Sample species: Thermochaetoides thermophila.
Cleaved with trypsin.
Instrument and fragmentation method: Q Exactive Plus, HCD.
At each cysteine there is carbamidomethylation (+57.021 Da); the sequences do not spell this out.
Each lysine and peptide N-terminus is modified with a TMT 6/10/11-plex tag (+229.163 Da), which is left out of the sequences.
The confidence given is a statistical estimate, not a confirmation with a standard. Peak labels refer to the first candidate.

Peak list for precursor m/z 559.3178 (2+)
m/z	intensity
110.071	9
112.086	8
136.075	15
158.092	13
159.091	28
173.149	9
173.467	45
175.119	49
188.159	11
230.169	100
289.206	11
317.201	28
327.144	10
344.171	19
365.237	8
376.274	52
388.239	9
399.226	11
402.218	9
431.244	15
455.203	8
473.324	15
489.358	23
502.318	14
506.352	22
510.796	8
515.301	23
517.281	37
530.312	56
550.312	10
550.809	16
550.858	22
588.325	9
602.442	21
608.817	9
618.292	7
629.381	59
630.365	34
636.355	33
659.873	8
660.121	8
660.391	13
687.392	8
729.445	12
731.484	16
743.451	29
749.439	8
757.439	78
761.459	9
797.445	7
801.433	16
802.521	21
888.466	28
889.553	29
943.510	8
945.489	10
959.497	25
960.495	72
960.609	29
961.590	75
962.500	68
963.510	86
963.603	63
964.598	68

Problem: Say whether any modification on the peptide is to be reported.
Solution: No, none to report.

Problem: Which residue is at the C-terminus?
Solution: R (arginine).

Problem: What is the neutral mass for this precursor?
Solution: Computed: 1116.621 Da. Method: (m/z − 1.00728) × 2.

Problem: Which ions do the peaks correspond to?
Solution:
- 230.169: whole tag
- 757.439: b5
- 629.381: b4
- 530.312: b3
- 175.119: y1
- 159.091: Imm-W
- 317.201: b1
- 344.171: y2-NH3
- 801.433: y6
- 550.809: p-NH3^2
- 431.244: b2
- 502.318: a3
- 158.092: y1-NH3
- 729.445: a5
- 289.206: a1
- 550.312: p-H2O^2
- 588.325: y4
- 687.392: y5
- 112.086: Imm-R-NH3
- 943.510: b6

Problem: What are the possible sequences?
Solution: SNVVQWR, very high

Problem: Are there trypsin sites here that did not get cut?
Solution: There are none.

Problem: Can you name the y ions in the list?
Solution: y1, y4, y5 and y6.

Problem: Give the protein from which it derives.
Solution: Mitochondrial ribosomal protein l7-like protein (CTHT_0062090, G0SE17, Chaetomium thermophilum), residues 235 to 241.